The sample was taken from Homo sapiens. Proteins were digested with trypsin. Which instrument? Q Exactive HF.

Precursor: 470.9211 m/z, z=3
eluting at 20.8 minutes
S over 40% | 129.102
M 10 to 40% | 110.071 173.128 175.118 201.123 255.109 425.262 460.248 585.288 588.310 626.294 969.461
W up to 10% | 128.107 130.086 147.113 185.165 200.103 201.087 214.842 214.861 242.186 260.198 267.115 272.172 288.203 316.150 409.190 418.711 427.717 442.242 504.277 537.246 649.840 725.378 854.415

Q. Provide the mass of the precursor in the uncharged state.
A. Computed: 1409.741 Da. Method: (m/z − 1.00728) × 3.

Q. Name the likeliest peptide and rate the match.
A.
1. LKSLDEHYHIR (near certain, 99%)

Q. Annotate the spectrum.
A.
110.071	immonium H
175.118	y1
242.186	b2
288.203	y2
316.150	internal SLD
418.711	y6-H2O++
425.262	y3
427.717	y6++
585.288	y9++
725.378	y5
969.461	y7